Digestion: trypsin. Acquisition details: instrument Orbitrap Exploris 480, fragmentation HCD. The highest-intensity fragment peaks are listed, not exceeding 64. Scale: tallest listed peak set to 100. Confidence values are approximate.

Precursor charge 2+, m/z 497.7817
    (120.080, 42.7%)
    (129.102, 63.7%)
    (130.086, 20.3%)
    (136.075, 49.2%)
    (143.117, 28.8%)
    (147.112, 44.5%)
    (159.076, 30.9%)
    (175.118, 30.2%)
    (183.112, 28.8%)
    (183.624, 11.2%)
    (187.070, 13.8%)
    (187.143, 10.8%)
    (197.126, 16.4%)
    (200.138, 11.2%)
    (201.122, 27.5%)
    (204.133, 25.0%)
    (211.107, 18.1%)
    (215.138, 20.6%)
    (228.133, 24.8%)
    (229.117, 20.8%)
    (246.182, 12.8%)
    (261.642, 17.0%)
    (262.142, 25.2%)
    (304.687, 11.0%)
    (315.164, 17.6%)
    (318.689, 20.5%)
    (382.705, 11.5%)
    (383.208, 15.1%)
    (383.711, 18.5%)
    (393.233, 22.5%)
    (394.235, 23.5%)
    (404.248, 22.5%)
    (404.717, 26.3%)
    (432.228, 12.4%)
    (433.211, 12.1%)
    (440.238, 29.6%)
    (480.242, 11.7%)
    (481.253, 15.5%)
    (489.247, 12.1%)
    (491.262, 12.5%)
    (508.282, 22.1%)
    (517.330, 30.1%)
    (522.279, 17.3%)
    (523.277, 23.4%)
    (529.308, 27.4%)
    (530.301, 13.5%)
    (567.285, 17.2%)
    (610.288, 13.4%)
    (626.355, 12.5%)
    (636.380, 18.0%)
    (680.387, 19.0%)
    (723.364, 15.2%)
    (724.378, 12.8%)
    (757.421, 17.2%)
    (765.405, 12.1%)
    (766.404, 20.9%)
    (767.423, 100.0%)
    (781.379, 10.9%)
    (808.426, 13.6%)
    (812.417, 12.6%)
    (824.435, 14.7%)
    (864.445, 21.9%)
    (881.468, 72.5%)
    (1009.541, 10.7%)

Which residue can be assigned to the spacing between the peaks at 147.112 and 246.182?
The difference is 99.070, which corresponds to valine (V), residue mass 99.068.

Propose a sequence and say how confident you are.
INSYLSAVK
How sure: very high
Lower-ranked matches: none

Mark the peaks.
147.112 y1, 246.182 y2, 404.248 y4, 517.330 y5, 680.387 y6, 767.423 y7, 881.468 y8, 228.133 b2, 315.164 b3, 129.102 y1-18, 130.086 y1-17, 864.445 y8-17, 432.228 y8-18^2, 211.107 b2-17, 200.138 a2, 136.075 immonium Y

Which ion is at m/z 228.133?
What appears at m/z 228.133 is b2, namely the first 2 residues (IN), charge 1+.

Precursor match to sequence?
Using the theoretical m/z of 497.7820, one obtains an error of -0.7 ppm.